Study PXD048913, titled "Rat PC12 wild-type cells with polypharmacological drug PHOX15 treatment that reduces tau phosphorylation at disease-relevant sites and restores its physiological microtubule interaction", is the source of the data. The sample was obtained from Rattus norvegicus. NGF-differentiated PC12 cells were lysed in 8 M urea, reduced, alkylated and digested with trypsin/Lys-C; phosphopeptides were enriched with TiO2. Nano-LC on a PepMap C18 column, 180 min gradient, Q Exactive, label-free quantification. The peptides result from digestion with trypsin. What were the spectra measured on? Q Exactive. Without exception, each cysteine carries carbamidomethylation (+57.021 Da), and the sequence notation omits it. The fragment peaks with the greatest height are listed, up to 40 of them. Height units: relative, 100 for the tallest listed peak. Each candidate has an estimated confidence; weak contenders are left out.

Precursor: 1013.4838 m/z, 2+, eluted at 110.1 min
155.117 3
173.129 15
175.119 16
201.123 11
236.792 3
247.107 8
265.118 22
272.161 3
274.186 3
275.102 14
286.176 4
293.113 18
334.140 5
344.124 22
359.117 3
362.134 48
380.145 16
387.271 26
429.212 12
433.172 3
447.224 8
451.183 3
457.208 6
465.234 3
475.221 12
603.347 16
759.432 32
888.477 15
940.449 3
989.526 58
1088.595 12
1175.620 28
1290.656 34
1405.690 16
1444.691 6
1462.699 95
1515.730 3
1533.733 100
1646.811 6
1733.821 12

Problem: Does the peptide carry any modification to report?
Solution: No modification to report.

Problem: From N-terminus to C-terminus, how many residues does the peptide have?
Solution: Residues: 19.

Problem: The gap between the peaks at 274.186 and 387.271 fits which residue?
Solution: The gap equals 113.085 and corresponds to leucine or isoleucine (L/I), which has a residue mass of 113.084.

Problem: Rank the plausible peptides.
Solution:
1) EYSIAGDDSVTEGVTDLVR: 0.99

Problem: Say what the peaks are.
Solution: [(175.12, "y1 +R"), (274.19, "y2 +V"), (387.27, "y3 +L"), (603.35, "y5 +TD"), (759.43, "y7 +GV"), (888.48, "y8 +E"), (989.53, "y9 +T"), (1088.60, "y10 +V"), (1175.62, "y11 +S"), (1290.66, "y12 +D"), (1405.69, "y13 +D"), (1462.70, "y14 +G"), (1533.73, "y15 +A"), (1646.81, "y16 +I"), (293.11, "b2 +EY"), (380.15, "b3 +S"), (1444.69, "y14-H2O"), (1515.73, "y15-H2O"), (940.45, "y18-NH3²⁺"), (275.10, "b2-H2O"), (362.13, "b3-H2O"), (475.22, "b4-H2O"), (265.12, "a2"), (173.13, "int. SI-CO"), (201.12, "int. SI"), (272.16, "int. SIA"), (359.12, "int. AGDD")]

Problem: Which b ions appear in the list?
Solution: b2 and b3.

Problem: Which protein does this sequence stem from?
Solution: Small G protein signaling modulator 3 (Sgsm3, Q6P6R7), residues 542 to 560.

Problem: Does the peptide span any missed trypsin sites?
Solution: None were missed.